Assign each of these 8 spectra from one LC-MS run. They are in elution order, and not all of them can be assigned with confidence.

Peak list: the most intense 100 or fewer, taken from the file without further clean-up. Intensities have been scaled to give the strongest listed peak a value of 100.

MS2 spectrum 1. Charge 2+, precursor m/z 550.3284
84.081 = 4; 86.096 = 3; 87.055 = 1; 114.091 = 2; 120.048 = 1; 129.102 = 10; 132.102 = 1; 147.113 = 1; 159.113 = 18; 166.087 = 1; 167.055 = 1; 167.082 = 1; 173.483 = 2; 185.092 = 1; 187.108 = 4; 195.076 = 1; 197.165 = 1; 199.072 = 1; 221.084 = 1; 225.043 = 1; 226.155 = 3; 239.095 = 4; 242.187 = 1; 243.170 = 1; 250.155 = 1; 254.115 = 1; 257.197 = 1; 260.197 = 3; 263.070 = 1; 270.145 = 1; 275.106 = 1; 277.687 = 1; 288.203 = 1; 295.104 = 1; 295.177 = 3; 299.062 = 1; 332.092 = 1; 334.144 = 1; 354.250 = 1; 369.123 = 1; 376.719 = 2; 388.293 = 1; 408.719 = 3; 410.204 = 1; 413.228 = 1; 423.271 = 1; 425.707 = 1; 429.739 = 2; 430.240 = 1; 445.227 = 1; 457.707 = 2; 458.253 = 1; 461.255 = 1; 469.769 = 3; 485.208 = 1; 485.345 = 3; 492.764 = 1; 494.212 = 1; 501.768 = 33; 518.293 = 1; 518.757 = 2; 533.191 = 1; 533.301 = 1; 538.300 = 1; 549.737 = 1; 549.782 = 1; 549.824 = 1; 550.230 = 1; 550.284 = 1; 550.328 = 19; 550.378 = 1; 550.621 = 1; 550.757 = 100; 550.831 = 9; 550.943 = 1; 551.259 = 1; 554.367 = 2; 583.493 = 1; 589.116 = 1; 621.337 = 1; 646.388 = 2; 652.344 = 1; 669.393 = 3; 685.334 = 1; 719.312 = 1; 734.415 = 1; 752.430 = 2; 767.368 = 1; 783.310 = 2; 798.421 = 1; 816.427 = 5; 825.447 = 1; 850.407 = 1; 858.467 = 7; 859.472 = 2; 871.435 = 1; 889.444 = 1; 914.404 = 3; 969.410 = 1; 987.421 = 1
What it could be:
* KIPDKTERL, probability 70%
Peak annotations: 84.081 = imm(K-NH3), 86.096 = imm(L/I), 114.091 = y1-H2O+, 132.102 = y1+, 242.187 = b2+, 288.203 = y2+, 429.739 = y7++, 430.240 = y7++ isotope, 518.293 = y4+, 550.328 = precursor++, 646.388 = y5+, 858.467 = y7+, 859.472 = y7+ isotope

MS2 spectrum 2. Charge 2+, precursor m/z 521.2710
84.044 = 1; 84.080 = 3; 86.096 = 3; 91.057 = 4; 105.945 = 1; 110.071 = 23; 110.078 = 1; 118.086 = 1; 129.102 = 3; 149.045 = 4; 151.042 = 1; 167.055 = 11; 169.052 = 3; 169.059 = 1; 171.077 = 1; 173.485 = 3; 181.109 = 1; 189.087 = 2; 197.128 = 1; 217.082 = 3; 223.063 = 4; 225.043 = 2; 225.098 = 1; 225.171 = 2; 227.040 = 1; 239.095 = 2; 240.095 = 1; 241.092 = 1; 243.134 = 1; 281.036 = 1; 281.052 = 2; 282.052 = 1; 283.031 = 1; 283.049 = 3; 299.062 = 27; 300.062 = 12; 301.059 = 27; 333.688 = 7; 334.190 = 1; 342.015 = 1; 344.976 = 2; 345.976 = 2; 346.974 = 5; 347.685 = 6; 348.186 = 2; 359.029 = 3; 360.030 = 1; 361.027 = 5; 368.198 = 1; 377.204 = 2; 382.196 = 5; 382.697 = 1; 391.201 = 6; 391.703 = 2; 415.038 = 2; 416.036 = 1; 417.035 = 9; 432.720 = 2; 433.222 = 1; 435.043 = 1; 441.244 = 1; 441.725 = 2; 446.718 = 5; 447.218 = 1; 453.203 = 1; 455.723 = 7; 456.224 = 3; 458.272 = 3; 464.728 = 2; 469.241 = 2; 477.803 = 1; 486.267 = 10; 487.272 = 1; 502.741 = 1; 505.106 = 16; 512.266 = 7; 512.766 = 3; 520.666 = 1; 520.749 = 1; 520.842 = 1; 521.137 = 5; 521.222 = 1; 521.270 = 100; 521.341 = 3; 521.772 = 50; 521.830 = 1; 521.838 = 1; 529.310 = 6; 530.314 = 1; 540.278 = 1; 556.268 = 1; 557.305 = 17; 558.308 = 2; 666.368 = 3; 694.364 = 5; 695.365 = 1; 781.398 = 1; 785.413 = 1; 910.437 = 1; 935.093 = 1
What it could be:
* RISEAHSEL, probability 75%
Peak annotations: 84.044 = imm(E-H2O), 86.096 = imm(L/I), 110.071 = imm(H), 243.134 = y2-H2O+, 347.685 = b6++, 348.186 = b6++ isotope, 382.196 = b7-H2O++, 382.697 = b7-H2O++ isotope, 391.201 = b7++, 391.703 = b7++ isotope, 446.718 = b8-H2O++, 447.218 = b8-H2O++ isotope, 455.723 = b8++, 456.224 = b8++ isotope, 458.272 = a4+, 469.241 = b4-NH3+, 486.267 = b4+, 487.272 = b4+ isotope, 512.266 = precursor-H2O++, 512.766 = precursor-H2O++ isotope, 521.270 = precursor++, 521.772 = precursor++ isotope, 529.310 = a5+, 530.314 = a5+ isotope, 540.278 = b5-NH3+, 556.268 = y5+, 557.305 = b5+, 558.308 = b5+ isotope, 666.368 = a6+, 694.364 = b6+, 695.365 = b6+ isotope, 781.398 = b7+, 910.437 = b8+

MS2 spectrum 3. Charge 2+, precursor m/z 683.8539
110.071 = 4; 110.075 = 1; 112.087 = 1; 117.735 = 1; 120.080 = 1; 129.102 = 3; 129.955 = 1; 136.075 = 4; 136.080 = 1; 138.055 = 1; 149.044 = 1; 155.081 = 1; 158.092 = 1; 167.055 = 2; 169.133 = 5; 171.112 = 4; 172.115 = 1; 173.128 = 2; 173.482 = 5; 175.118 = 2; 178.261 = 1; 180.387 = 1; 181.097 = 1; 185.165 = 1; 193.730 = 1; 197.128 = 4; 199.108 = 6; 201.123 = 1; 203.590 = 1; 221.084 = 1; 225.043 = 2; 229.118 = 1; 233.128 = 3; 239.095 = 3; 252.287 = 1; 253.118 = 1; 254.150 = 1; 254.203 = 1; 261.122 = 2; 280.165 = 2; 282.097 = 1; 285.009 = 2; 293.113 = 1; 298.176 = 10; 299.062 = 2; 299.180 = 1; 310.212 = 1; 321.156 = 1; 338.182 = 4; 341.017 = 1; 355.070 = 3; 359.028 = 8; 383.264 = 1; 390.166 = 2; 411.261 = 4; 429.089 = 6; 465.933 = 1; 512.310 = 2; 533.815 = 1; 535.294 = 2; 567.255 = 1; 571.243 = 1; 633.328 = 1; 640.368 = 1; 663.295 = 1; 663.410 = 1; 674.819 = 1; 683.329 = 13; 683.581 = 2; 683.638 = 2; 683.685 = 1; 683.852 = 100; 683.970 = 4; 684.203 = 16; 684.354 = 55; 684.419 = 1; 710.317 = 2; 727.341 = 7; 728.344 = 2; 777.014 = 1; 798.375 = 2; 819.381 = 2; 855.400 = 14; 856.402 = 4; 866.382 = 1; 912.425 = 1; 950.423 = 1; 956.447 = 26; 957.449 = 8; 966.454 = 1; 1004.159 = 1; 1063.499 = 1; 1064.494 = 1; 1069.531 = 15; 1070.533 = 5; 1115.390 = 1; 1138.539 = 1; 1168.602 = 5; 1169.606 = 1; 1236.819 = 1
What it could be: unassigned

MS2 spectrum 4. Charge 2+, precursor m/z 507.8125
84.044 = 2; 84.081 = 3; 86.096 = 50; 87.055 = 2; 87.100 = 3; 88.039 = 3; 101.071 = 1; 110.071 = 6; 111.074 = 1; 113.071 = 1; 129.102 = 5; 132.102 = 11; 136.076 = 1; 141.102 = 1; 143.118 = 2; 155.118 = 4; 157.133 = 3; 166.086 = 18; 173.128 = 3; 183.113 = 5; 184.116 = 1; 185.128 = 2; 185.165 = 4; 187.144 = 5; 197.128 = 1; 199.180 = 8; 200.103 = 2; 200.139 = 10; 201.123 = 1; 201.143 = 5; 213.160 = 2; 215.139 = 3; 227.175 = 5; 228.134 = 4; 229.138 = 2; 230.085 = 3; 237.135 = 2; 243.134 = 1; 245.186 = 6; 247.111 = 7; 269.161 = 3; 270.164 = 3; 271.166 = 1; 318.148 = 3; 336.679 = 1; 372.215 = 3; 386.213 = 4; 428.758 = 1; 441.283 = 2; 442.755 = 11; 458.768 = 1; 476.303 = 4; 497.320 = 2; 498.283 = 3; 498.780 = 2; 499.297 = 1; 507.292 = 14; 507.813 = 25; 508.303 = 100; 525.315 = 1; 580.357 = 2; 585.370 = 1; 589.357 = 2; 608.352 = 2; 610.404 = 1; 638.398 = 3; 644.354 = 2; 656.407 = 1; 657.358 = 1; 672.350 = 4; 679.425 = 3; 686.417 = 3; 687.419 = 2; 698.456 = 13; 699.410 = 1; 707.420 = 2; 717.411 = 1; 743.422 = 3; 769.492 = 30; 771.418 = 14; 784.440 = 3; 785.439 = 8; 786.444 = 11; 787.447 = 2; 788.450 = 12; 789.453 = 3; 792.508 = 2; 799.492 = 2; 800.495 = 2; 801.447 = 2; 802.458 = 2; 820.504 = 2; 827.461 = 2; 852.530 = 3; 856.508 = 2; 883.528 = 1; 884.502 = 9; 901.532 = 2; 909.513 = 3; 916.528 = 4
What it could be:
* ILAQKLSEL, probability 65%
Peak annotations: 84.044 = imm(E-H2O), 84.081 = imm(K-NH3), 86.096 = imm(L/I), 87.100 = imm(L/I) isotope, 101.071 = imm(Q), 132.102 = y1+, 199.180 = a2+, 227.175 = b2+, 243.134 = y2-H2O+, 386.213 = y7-NH3++, 441.283 = int LAQK, 442.755 = y8-NH3++, 499.297 = precursor-NH3++, 507.813 = precursor++, 589.357 = y5+, 699.410 = y6-H2O+, 717.411 = y6+, 771.418 = y7-NH3+, 788.450 = y7+, 789.453 = y7+ isotope, 883.528 = b8+, 884.502 = y8-NH3+, 901.532 = y8+
Another precursor seems to contribute: VM(+15.99)APRTVLL (2+), giving 245.186 = y2+, 247.111 = b2+, 318.148 = b3+, 672.350 = b6+, 698.456 = y6+, 769.492 = y7+, 916.528 = y8+

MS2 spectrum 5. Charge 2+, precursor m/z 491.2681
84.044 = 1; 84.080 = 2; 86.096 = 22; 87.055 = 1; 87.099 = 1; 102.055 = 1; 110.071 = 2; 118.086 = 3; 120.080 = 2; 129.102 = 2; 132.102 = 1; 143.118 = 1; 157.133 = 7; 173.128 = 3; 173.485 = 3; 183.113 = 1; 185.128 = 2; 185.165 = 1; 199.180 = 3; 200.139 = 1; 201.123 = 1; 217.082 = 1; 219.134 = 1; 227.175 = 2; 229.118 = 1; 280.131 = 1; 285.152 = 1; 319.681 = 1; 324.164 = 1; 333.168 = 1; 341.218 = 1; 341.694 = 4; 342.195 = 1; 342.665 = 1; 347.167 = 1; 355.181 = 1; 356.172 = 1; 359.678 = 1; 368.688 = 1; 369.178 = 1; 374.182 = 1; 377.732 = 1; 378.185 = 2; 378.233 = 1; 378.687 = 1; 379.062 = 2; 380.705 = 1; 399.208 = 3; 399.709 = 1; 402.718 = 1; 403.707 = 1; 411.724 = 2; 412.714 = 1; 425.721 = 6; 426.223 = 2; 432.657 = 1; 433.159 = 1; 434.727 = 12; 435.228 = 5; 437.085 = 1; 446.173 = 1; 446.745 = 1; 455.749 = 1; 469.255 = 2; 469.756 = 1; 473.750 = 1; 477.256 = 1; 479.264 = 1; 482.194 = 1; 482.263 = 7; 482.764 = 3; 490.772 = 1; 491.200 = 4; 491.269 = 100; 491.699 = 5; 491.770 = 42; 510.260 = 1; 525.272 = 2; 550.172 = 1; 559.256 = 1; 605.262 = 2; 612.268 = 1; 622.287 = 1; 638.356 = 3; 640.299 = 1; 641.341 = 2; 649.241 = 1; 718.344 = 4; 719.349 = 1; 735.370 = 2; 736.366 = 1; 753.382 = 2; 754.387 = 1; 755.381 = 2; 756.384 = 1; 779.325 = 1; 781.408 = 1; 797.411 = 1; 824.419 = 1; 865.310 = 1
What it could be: none found

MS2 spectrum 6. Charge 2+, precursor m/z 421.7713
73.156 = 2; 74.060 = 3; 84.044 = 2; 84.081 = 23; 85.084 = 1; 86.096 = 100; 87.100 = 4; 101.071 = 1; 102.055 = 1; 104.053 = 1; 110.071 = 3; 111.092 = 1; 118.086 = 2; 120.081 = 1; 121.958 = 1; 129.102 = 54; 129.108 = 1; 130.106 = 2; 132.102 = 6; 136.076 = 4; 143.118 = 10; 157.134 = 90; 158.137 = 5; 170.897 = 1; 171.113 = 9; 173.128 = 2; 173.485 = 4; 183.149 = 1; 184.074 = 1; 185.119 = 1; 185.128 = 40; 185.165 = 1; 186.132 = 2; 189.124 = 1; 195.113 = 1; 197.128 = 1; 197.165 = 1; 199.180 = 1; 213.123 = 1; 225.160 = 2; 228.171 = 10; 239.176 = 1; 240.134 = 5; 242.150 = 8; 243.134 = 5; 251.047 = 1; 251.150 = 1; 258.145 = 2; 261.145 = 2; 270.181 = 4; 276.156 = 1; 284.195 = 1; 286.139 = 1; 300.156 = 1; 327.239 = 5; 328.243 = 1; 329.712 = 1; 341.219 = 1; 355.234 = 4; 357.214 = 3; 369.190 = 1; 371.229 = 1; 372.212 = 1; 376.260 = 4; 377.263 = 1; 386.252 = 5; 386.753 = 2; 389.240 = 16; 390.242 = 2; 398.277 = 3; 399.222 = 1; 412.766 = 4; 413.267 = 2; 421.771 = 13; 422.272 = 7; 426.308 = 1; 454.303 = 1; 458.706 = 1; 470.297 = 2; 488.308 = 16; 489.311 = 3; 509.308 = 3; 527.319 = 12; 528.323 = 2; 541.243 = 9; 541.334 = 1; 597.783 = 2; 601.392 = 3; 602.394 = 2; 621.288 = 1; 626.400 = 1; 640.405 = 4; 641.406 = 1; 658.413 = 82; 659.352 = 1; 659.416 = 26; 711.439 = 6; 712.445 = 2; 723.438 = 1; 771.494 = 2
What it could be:
* ALGLVKEL, probability 98%
Peak annotations: 84.044 = imm(E-H2O), 84.081 = imm(K-NH3), 85.084 = imm(K-NH3) isotope, 86.096 = imm(L/I), 87.100 = imm(L/I) isotope, 102.055 = imm(E), 132.102 = y1+, 143.118 = int LG-CO, 157.134 = a2+, 158.137 = a2+ isotope, 171.113 = int LG, 185.128 = b2+, 186.132 = b2+ isotope, 228.171 = int VK, 240.134 = int KE-H2O, 242.150 = b3+, 243.134 = y2-H2O+, 258.145 = int KE, 261.145 = y2+, 270.181 = int GLV, 284.195 = int LGL, 327.239 = a4+, 328.243 = a4+ isotope, 329.712 = y6++, 355.234 = b4+, 357.214 = int VKE, 371.229 = y3-H2O+, 372.212 = y3-NH3+, 386.252 = y7++, 386.753 = y7++ isotope, 389.240 = y3+, 390.242 = y3+ isotope, 398.277 = int GLVK, 412.766 = precursor-H2O++, 413.267 = precursor-H2O++ isotope, 421.771 = precursor++, 422.272 = precursor++ isotope, 426.308 = a5+, 454.303 = b5+, 470.297 = y4-H2O+, 488.308 = y4+, 489.311 = y4+ isotope, 601.392 = y5+, 602.394 = y5+ isotope, 640.405 = y6-H2O+, 641.406 = y6-H2O+ isotope, 658.413 = y6+, 659.416 = y6+ isotope, 711.439 = b7+, 712.445 = b7+ isotope, 771.494 = y7+

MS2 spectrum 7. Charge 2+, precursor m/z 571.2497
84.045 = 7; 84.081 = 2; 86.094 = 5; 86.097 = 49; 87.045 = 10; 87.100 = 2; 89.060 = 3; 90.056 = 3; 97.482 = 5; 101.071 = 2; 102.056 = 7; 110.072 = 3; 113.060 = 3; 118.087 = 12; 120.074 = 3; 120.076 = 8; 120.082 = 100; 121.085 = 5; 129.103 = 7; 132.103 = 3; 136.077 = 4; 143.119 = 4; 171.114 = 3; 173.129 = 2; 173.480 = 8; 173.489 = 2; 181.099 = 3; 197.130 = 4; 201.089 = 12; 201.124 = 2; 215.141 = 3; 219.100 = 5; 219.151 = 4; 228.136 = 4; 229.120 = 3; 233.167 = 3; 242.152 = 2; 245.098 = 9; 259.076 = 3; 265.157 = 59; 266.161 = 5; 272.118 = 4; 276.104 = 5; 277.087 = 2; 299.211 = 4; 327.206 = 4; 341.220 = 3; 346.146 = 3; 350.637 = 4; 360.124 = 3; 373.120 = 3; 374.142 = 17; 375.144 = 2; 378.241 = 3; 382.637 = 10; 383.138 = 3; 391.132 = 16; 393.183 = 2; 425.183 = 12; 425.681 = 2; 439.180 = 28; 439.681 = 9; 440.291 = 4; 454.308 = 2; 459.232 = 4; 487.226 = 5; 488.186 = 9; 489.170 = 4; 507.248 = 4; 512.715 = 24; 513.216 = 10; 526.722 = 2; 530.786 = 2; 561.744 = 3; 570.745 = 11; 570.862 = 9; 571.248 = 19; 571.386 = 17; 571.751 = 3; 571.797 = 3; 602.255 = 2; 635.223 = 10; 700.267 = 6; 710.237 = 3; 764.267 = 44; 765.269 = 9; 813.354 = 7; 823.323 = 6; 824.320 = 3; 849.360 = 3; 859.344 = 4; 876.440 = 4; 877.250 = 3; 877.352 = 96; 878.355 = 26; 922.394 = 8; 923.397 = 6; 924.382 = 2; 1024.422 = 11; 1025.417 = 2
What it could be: none found

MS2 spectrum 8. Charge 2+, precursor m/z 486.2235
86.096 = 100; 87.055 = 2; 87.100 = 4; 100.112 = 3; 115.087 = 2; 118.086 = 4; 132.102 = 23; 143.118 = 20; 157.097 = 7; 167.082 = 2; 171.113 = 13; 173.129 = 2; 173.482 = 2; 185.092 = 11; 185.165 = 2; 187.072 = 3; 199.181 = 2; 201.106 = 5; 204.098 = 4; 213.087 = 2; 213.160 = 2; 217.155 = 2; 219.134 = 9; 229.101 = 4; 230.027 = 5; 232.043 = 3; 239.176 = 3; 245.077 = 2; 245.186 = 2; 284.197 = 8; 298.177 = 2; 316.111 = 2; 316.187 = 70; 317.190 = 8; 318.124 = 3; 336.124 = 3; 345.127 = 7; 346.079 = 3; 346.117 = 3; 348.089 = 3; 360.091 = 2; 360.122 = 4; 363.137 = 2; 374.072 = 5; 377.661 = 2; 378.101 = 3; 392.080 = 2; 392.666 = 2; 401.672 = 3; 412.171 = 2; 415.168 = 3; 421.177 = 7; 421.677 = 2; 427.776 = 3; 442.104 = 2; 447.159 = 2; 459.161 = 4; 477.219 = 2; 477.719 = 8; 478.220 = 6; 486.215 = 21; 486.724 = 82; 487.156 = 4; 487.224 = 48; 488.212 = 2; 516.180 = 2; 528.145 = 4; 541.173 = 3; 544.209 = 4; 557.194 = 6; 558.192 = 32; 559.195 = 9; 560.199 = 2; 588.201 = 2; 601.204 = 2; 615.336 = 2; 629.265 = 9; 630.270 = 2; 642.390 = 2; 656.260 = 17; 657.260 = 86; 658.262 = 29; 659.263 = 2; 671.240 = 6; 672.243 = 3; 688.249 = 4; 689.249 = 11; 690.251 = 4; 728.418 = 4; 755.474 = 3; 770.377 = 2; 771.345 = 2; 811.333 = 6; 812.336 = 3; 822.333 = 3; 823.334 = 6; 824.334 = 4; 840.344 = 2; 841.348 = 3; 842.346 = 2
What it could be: no reliable match

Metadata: This sample is of Homo sapiens origin. Recorded for this sample: run type: fraction series; strain: SK-N-MC expressing HLA-A*02:01; material: cells; health: Ewing sarcoma; treatment: interferon gamma; dose: 100 IU/mL; time: 24 h; extract: HLA class I peptides (bb7.2 immunoprecipitation); fraction: 2. Protease digestion: not performed. For these measurements the instrument was Orbitrap Fusion and fragmentation was done by HCD.